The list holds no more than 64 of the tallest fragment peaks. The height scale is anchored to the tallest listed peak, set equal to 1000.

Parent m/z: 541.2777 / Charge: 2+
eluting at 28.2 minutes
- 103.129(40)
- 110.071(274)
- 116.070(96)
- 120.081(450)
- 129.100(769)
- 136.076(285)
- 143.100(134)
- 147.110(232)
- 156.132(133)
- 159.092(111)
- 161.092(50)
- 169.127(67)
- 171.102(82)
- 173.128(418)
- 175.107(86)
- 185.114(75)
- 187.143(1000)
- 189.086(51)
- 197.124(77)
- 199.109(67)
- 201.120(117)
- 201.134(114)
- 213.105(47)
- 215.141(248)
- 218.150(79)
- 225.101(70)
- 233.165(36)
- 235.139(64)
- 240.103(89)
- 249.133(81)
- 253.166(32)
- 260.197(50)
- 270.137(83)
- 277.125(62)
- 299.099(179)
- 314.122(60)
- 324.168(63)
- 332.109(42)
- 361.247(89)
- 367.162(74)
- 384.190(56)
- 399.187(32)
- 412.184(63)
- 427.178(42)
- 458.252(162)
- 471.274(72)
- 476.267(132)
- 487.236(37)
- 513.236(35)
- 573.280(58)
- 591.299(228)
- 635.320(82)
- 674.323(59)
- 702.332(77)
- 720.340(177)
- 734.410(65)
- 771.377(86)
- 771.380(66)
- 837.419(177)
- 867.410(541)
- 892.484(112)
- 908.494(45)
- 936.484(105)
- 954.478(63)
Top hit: TLFEN(deam)DTIK
Estimated confidence: 90%
Modifications: deamidation on N5
Elemental formula: C48H76N10O18
Matched intensity: 35%
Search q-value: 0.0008
Annotation:
- 103.129(40) [unknown]
- 110.071(274) [unknown]
- 116.070(96) [unknown]
- 120.081(450) [immonium F]
- 129.100(769) [unknown]
- 136.076(285) [unknown]
- 143.100(134) [unknown]
- 147.110(232) [unknown]
- 156.132(133) [unknown]
- 159.092(111) [unknown]
- 161.092(50) [unknown]
- 169.127(67) [unknown]
- 171.102(82) [unknown]
- 173.128(418) [unknown]
- 175.107(86) [unknown]
- 185.114(75) [unknown]
- 187.143(1000) [a(2)]
- 189.086(51) [unknown]
- 197.124(77) [unknown]
- 199.109(67) [unknown]
- 201.120(117) [unknown]
- 201.134(114) [unknown]
- 213.105(47) [unknown]
- 215.141(248) [b(2)]
- 218.150(79) [unknown]
- 225.101(70) [unknown]
- 233.165(36) [unknown]
- 235.139(64) [unknown]
- 240.103(89) [unknown]
- 249.133(81) [unknown]
- 253.166(32) [unknown]
- 260.197(50) [y(2)]
- 270.137(83) [unknown]
- 277.125(62) [unknown]
- 299.099(179) [unknown]
- 314.122(60) [unknown]
- 324.168(63) [unknown]
- 332.109(42) [internal-N(deam)DT]
- 361.247(89) [y(3)]
- 367.162(74) [unknown]
- 384.190(56) [unknown]
- 399.187(32) [unknown]
- 412.184(63) [unknown]
- 427.178(42) [unknown]
- 458.252(162) [unknown]
- 471.274(72) [unknown]
- 476.267(132) [y(4)]
- 487.236(37) [unknown]
- 513.236(35) [unknown]
- 573.280(58) [y(5)-H2O]
- 591.299(228) [y(5)]
- 635.320(82) [unknown]
- 674.323(59) [unknown]
- 702.332(77) [y(6)-H2O]
- 720.340(177) [y(6)]
- 734.410(65) [unknown]
- 771.377(86) [unknown]
- 771.380(66) [unknown]
- 837.419(177) [unknown]
- 867.410(541) [y(7)]
- 892.484(112) [unknown]
- 908.494(45) [unknown]
- 936.484(105) [unknown]
- 954.478(63) [unknown]

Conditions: The peptides result from digestion with trypsin.